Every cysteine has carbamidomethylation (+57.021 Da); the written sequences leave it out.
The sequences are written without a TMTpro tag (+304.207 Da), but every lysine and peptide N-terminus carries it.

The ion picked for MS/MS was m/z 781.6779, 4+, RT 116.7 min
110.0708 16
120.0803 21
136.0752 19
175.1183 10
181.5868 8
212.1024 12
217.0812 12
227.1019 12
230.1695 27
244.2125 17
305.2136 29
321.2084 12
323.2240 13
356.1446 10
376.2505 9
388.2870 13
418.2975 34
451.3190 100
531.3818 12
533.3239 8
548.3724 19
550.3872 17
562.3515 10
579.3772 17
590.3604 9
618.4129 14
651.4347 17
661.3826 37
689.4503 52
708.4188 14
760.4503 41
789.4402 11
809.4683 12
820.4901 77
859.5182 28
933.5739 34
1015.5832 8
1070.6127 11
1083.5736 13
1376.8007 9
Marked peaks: y1 (451.32), y2 (550.39), y3 (651.43), b1 (418.30), b2 (533.32), b3 (661.38), b4 (760.45), b5 (859.52), b7-H2O (1070.61), internal PEE (356.14), intact tag (305.21)
Hits:
1. IDQVVQTALSETQDPEEVSVTVK (90%)
PTMs: only the fixed ones; Chemical formula: C123[13C]14H229N29[15N]4O48; Calculated mass: 3122.6844 Da; Precursor mass error: -0.6 ppm; Explained intensity: 39%; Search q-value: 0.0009; Precursor neutral mass: 3122.682 Da; Specificity: one end was not made by the enzyme; Residues the ladder does not order: Q6-V20

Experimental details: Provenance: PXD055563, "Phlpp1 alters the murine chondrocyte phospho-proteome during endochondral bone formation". Taxonomy: Mus musculus. Proteins were subjected to digestion with trypsin. MS used: Orbitrap Fusion Lumos.